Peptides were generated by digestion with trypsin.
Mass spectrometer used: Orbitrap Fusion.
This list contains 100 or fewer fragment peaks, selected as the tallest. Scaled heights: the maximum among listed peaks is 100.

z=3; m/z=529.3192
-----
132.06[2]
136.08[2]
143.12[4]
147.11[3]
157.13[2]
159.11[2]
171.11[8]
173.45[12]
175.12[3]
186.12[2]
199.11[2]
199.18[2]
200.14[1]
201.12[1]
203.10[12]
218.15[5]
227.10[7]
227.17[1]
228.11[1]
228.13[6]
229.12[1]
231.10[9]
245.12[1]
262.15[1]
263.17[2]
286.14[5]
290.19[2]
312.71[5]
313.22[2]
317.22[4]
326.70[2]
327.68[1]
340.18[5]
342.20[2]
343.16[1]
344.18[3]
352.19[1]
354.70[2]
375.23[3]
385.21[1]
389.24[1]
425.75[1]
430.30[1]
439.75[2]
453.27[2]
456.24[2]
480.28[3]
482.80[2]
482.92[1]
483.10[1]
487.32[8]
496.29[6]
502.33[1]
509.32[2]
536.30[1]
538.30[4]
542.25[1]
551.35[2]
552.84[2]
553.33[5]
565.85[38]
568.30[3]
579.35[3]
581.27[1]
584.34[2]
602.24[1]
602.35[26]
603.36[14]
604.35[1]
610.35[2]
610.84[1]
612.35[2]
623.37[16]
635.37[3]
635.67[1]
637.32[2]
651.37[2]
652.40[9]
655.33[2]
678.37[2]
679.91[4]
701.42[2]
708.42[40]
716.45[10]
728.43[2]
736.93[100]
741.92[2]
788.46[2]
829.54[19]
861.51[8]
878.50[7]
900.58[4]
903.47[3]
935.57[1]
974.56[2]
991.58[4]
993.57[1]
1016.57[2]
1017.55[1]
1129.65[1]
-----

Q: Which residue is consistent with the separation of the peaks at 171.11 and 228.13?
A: The step is 57.02; glycine (G) has residue mass 57.02 and matches it.

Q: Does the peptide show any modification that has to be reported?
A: No, none to report.

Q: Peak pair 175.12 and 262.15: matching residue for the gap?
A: Peak-to-peak difference 87.03; matches serine (S), residue mass 87.03.

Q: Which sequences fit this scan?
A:
  LGGLDLRPLLYLSR	99%

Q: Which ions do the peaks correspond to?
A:
- 175.12: y1+
- 262.15: y2+
- 375.23: y3+
- 538.30: y4+
- 651.37: y5+
- 861.51: y7+
- 509.32: y8++
- 565.85: y9++
- 623.37: y10++
- 679.91: y11++
- 708.42: y12++
- 736.93: y13++
- 171.11: b2+
- 228.13: b3+
- 456.24: b5+
- 935.57: b9+
- 245.12: y2-NH3+
- 728.43: y13-NH3++
- 143.12: a2+
- 200.14: a3+
- 199.18: LL-CO internal
- 201.12: LS internal
- 227.17: LL internal
- 229.12: LD internal
- 286.14: GLD internal
- 342.20: LDL internal
- 343.16: GGLD internal
- 136.08: Y immonium